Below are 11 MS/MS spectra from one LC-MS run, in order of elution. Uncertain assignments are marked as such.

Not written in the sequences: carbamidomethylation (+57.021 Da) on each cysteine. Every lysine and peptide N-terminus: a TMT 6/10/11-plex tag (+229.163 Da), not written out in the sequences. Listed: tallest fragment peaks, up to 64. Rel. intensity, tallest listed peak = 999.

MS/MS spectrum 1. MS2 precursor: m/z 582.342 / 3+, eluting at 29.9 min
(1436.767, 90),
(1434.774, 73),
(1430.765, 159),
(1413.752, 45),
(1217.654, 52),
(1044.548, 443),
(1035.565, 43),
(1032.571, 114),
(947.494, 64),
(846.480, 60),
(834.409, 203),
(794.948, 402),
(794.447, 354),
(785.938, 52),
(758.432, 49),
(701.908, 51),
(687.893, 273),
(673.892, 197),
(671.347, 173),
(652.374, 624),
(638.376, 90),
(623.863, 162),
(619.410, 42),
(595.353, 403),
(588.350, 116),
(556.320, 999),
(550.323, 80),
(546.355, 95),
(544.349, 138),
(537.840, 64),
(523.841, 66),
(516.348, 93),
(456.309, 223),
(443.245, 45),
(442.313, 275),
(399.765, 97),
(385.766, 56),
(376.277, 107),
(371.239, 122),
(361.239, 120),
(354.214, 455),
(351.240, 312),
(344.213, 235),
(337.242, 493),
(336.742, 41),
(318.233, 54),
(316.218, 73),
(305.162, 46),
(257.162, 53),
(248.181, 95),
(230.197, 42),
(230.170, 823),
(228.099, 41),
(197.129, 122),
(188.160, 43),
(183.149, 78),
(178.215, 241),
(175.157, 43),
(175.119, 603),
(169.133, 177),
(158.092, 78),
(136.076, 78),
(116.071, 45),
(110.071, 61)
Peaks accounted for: {"y1": 175.12, "y3": 371.24, "y6": 556.32, "y7": 671.35, "y8": 834.41, "y9": 947.49, "y10": 1044.55, "b1": 344.21, "b2 2+": 351.24, "b3 2+": 399.77, "b4 2+": 456.31, "b5 2+": 537.84, "b6 2+": 595.35, "b7 2+": 623.86, "b8 2+": 652.37, "b9 2+": 687.89, "y1-NH3": 158.09, "y2-NH3": 257.16, "y3-NH3": 354.21, "a1": 316.22, "int PV-CO": 169.13, "int PV": 197.13, "Imm-Y": 136.08, "intact tag": 230.17}
Proposed sequence: NKPIYDGGAPVR (0.99)

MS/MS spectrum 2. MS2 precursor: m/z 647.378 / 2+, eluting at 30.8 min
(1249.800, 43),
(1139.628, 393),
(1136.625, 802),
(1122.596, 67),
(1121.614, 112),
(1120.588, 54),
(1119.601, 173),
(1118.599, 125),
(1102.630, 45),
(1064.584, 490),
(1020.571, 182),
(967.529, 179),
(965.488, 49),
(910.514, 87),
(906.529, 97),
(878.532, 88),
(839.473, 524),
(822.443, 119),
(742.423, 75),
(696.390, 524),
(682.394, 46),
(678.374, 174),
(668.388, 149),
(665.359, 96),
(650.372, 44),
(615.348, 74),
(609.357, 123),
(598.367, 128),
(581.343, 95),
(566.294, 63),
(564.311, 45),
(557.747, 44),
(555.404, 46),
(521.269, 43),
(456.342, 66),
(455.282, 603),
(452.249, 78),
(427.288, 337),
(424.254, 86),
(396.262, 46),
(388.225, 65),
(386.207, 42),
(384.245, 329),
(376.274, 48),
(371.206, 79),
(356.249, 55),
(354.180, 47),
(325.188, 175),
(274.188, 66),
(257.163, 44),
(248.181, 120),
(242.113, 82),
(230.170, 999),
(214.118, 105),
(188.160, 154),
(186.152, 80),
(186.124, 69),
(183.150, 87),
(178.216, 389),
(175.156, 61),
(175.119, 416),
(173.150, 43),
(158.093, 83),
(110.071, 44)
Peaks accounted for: {"y1": 175.12, "y2": 274.19, "y5": 598.37, "y7": 742.42, "y8": 839.47, "y9": 910.51, "y10": 967.53, "b2": 384.25, "b3": 455.28, "b5": 609.36, "b6": 696.39, "b8": 906.53, "b9": 1020.57, "y1-NH3": 158.09, "y2-NH3": 257.16, "y3-NH3": 371.21, "y5-NH3": 581.34, "y8-NH3": 822.44, "b6-H2O": 678.37, "a2": 356.25, "a3": 427.29, "a8": 878.53, "int NV-CO": 186.12, "int NV": 214.12, "int PGS": 242.11, "int PLN": 325.19, "int PLNV": 424.25, "int PGSPL": 452.25, "int PGSPLN": 566.29, "intact tag": 230.17}
Proposed sequence: PGAPGSPLNVR (0.99)

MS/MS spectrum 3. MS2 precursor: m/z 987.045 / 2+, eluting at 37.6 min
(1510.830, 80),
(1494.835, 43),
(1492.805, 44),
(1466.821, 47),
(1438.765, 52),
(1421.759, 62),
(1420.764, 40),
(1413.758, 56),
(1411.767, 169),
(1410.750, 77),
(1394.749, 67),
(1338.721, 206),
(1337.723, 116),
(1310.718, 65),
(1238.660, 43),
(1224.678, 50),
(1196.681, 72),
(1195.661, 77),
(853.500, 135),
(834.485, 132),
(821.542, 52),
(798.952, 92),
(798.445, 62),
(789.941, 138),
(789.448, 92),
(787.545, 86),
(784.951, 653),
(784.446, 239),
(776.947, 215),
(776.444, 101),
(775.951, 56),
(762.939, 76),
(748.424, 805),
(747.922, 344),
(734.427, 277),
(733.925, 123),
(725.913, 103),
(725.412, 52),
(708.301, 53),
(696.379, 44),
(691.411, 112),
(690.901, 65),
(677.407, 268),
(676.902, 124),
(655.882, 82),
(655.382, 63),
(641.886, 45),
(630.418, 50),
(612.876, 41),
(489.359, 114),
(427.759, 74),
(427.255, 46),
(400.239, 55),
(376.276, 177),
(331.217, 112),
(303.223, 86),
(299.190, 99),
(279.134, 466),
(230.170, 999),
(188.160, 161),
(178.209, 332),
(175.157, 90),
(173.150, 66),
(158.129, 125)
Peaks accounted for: {"y7": 834.49, "y13": 1421.76, "intact tag": 230.17}
Proposed sequence: GTYTITASNRLGSVFR at M+1 (0.60); or something unlisted (0.40)

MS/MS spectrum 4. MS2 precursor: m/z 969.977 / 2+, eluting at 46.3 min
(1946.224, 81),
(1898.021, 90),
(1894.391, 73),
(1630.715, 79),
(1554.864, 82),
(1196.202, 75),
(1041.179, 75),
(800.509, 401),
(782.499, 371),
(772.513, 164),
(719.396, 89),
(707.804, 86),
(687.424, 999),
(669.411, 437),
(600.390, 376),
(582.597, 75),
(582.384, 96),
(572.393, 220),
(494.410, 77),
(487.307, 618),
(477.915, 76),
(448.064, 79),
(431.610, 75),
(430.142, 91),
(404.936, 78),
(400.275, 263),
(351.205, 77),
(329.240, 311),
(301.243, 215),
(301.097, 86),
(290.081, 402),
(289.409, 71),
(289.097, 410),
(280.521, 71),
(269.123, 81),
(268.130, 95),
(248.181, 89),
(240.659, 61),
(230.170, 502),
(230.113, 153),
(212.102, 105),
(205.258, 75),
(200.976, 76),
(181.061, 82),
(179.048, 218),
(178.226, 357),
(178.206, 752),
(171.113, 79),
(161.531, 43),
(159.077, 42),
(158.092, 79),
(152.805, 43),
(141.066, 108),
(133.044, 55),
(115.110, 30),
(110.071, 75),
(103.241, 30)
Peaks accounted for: {"y1": 179.05, "b1": 329.24, "b2": 400.28, "b3": 487.31, "b4": 600.39, "b5": 687.42, "b6": 800.51, "y2-H2O": 289.10, "y2-NH3": 290.08, "b4-H2O": 582.38, "b5-H2O": 669.41, "b6-H2O": 782.50, "a1": 301.24, "a4": 572.39, "a6": 772.51, "int AS-H2O": 141.07, "int AS": 159.08, "int TQ-H2O": 212.10, "int TQ": 230.11, "Imm-C(cam)": 133.04, "intact tag": 230.17}
Proposed sequence: VASISLPTSCASAGTQC (0.90)

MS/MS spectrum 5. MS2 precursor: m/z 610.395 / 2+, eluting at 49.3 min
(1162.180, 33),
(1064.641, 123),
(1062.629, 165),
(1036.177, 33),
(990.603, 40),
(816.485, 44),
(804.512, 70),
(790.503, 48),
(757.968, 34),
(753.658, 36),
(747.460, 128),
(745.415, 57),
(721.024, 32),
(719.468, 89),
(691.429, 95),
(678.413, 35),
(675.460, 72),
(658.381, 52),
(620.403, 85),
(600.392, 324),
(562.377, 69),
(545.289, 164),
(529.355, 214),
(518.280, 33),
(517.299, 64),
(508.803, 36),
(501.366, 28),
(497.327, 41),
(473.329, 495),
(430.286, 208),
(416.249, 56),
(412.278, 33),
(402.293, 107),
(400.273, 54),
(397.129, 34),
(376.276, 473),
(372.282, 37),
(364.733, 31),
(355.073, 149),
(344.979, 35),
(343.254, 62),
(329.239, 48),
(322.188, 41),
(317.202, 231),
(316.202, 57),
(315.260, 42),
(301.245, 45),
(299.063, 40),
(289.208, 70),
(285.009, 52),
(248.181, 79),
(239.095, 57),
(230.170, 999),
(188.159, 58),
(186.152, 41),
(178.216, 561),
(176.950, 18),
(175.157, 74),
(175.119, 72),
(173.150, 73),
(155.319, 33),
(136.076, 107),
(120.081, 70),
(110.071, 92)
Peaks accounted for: {"y1": 376.28, "y2": 473.33, "y3": 620.40, "y4": 691.43, "y5": 790.50, "b1": 317.20, "b2": 430.29, "b3": 529.36, "b4": 600.39, "b5": 747.46, "b2-H2O": 412.28, "a1": 289.21, "a2": 402.29, "a5": 719.47, "Imm-F": 120.08, "intact tag": 230.17}
Proposed sequence: SLVAFPK (0.99)

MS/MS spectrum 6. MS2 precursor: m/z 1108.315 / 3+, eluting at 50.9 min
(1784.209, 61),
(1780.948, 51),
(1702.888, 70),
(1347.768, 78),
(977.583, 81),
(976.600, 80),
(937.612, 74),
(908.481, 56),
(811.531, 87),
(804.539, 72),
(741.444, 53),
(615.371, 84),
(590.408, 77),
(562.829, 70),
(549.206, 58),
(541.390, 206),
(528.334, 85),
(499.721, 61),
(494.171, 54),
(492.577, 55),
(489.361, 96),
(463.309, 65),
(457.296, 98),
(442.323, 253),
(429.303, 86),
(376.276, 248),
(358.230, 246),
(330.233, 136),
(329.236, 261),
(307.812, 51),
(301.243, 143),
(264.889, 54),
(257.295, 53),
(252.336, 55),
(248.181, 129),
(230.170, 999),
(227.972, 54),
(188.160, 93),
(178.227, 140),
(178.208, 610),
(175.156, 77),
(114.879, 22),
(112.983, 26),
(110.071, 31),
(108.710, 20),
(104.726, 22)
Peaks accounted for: {"y1": 376.28, "y2": 489.36, "y3": 590.41, "y5": 804.54, "y7": 976.60, "b1": 358.23, "b2": 457.30, "b3": 528.33, "b4": 615.37, "a1": 330.23, "a2": 429.30, "intact tag": 230.17}
Proposed sequence: QVASM[+15.9949]TKPTTIIEKN[+0.9840]GDTITIK (0.90)

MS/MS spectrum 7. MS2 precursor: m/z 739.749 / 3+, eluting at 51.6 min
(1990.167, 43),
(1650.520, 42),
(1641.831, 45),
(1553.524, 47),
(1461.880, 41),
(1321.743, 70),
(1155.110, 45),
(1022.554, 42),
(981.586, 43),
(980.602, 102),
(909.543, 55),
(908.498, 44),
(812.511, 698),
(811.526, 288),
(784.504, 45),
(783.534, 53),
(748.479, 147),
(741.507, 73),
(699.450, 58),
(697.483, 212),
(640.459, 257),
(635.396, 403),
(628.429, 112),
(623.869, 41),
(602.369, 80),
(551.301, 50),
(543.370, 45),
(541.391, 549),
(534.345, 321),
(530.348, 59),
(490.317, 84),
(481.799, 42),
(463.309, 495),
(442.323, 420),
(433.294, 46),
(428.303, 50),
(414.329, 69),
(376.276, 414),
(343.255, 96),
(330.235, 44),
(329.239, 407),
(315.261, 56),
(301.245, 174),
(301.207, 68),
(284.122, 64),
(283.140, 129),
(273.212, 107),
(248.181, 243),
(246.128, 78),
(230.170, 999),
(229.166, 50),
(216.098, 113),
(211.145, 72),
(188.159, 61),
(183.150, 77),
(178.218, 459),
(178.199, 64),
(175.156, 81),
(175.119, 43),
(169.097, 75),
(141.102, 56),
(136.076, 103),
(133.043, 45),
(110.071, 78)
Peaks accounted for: {"y1": 376.28, "y2": 463.31, "y3": 534.35, "y4": 635.40, "y5": 748.48, "y6": 908.50, "y7": 1022.55, "b1": 329.24, "b2": 442.32, "b3": 541.39, "b4": 640.46, "b5": 697.48, "b6": 812.51, "b8": 980.60, "a1": 301.25, "a2": 414.33, "int PA-CO": 141.10, "int PA": 169.10, "int NT": 216.10, "int PAN": 283.14, "int N[+0.9840]PA": 284.12, "Imm-C(cam)": 133.04, "intact tag": 230.17}
Proposed sequence: VIVVGN[+0.9840]PANTNCLTASK (0.90); or VIVVGNPAN[+0.9840]TNCLTASK (0.05)

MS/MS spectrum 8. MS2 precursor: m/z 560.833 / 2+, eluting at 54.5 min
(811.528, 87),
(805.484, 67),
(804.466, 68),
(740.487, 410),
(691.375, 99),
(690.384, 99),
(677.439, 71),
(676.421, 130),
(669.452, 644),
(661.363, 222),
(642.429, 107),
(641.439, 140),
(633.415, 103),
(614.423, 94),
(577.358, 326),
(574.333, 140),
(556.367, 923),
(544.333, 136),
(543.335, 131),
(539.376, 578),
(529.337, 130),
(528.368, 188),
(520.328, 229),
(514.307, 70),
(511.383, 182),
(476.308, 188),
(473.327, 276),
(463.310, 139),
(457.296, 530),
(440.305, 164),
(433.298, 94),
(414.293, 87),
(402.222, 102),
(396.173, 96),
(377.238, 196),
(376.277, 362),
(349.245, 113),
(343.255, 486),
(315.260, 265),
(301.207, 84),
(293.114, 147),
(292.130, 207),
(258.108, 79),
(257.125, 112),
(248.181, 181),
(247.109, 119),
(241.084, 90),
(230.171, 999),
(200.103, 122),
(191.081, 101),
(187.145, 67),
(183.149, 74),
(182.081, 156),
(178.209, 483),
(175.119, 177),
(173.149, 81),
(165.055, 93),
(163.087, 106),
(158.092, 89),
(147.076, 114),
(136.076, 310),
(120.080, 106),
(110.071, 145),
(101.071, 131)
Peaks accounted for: {"y1": 182.08, "b1": 343.26, "b2": 457.30, "b3": 556.37, "b4": 669.45, "b5": 740.49, "b6": 811.53, "y2-H2O": 292.13, "y2-NH3": 293.11, "a1": 315.26, "a3": 528.37, "Imm-Q": 101.07, "Imm-Y": 136.08, "intact tag": 230.17}
Proposed sequence: INVLAAQY (0.99)

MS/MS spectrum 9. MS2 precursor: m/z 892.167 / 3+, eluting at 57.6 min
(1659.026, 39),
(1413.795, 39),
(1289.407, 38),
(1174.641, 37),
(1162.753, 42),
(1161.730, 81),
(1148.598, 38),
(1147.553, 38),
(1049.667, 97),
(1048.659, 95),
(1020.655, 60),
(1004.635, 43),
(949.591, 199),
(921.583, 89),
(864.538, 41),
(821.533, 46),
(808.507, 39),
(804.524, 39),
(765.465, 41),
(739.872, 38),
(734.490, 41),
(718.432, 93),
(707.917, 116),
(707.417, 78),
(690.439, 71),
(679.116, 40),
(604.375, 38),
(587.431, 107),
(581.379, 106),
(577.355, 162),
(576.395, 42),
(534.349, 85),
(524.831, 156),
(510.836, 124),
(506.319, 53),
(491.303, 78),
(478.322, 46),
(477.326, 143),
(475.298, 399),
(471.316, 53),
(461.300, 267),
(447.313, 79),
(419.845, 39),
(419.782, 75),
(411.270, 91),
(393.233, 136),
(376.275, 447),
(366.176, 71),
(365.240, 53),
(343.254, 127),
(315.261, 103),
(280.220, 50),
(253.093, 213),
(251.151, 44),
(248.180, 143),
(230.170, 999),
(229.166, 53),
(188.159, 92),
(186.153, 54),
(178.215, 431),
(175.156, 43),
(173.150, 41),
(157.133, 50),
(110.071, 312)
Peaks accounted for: {"y1": 376.28, "y2": 491.30, "y5": 718.43, "b1": 587.43, "b2": 734.49, "b3": 821.53, "b3 2+": 411.27, "b4": 949.59, "b4 2+": 475.30, "b5": 1048.66, "b5 2+": 524.83, "b6": 1161.73, "b6 2+": 581.38, "b8 2+": 707.42, "int LHD": 366.18, "Imm-H": 110.07, "intact tag": 230.17, "b8 2+ isotope": 707.92, "b5 isotope": 1049.67}
Proposed sequence: KFSQVLHDIGENEGGIDK at M+1 (0.99)

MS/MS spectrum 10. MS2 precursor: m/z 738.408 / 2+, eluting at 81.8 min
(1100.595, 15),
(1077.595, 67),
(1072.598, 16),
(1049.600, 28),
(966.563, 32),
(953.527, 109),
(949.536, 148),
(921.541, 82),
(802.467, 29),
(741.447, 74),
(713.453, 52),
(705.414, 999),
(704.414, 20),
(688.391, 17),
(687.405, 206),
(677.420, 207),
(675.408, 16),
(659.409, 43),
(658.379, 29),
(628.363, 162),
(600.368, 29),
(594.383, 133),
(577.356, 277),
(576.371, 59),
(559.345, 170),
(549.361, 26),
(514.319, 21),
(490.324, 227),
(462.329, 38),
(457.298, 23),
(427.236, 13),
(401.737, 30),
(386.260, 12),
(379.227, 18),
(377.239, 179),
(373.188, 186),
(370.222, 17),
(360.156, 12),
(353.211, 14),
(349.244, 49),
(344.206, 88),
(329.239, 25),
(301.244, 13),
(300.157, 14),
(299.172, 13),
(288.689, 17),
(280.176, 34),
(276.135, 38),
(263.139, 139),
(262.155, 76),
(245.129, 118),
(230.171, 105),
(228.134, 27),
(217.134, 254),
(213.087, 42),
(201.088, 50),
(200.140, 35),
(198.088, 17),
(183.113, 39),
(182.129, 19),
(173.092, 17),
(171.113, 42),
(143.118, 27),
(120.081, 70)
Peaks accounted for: {"y2": 263.14, "b1": 329.24, "b2": 386.26, "b3": 457.30, "b4": 514.32, "b5": 628.36, "b6": 741.45, "b8": 953.53, "b9": 1100.60, "y2-H2O": 245.13, "a1": 301.24, "a5": 600.37, "a6": 713.45, "a9": 1072.60, "Imm-F": 120.08, "intact tag": 230.17}
Proposed sequence: VGAGNLPDFLPF (0.90)

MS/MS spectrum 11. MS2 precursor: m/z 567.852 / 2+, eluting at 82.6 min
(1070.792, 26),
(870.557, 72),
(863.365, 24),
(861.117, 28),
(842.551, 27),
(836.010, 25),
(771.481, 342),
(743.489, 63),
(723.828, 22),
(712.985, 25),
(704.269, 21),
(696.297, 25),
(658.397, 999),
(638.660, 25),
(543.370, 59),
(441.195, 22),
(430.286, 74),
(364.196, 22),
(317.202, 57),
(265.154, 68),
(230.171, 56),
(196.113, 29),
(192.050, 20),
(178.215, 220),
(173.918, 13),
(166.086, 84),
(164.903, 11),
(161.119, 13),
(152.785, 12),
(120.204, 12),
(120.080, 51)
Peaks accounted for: -
Proposed sequence: unassigned

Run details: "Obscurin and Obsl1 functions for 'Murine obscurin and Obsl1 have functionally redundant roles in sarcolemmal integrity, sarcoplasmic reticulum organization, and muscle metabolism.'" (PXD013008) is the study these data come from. The sample was sourced from Mus musculus. Conditions of this sample: run type: fraction series; material: soleus muscle. Enzyme used for proteolysis: trypsin. The instrument was LTQ Orbitrap Elite, and the fragmentation method was HCD.